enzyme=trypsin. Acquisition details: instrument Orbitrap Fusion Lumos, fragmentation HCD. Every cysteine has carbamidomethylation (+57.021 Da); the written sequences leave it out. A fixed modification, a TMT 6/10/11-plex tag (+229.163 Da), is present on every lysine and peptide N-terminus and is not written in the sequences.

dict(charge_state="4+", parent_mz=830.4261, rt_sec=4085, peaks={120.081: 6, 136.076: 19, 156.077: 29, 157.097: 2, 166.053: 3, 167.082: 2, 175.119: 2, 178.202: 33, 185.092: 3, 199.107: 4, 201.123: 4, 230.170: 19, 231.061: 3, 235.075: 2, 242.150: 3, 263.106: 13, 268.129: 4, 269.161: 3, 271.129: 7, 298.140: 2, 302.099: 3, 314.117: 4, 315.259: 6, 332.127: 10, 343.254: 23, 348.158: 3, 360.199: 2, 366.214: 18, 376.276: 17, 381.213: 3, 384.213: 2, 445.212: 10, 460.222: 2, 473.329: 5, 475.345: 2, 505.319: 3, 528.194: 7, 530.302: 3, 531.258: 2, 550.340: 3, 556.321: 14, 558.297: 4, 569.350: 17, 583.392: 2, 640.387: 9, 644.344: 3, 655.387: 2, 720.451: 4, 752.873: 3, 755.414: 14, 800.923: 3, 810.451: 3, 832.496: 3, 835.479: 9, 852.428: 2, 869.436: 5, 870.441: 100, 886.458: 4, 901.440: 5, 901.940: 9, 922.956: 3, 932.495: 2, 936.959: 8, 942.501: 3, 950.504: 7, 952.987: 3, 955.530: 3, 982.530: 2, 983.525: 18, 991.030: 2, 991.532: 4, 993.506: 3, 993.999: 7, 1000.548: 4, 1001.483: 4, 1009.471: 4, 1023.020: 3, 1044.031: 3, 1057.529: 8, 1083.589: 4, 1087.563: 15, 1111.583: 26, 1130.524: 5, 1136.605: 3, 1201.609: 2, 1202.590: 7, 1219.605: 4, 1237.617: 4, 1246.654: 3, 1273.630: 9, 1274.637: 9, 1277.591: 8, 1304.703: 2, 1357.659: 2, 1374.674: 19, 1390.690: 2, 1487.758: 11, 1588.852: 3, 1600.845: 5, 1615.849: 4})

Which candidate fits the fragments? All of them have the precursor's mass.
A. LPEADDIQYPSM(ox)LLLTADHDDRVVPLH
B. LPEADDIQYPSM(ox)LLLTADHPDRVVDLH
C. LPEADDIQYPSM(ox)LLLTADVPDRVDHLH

LPEADDIQYPSM(ox)LLLTADHDDRVVPLH, labeled A. Match counts for b and y ions: 22 for A, 19 for B and 19 for C.

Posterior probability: 95%
Labelled peaks: {"imm. Y": 136.076, "y1": 156.077, "internal-PS-CO": 157.097, "internal-PS-H2O": 167.082, "internal-PS": 185.092, "cleaved tag": 230.170, "internal-DD": 231.061, "internal-SM(ox)": 235.075, "internal-IQ": 242.150, "y2": 269.161, "internal-PEA": 298.140, "internal-ADD": 302.099, "internal-PSM(ox)-H2O": 314.117, "a1": 315.259, "internal-PSM(ox)": 332.127, "b1": 343.254, "internal-YPS": 348.158, "y3": 366.214, "internal-PSM(ox)L": 445.212, "internal-PEADD": 528.194, "internal-PSM(ox)LL": 558.297, "b3": 569.350, "b4": 640.387, "y6": 720.451, "b5": 755.414, "y14²⁺": 800.923, "y7": 835.479, "b6-H2O": 852.428, "b6": 870.441, "y8-H2O": 932.495, "y8": 950.504, "a7": 955.530, "b7": 983.525, "y18-CH4SO²⁺": 991.030, "y18-CH4SO²⁺ M+1": 991.532, "y18²⁺": 1023.020, "a8": 1083.589, "y9": 1087.563, "b8": 1111.583, "y10": 1202.590, "a9": 1246.654, "y11": 1273.630, "b9": 1274.637, "y12-NH3": 1357.659, "y12": 1374.674, "y13": 1487.758, "y14": 1600.845}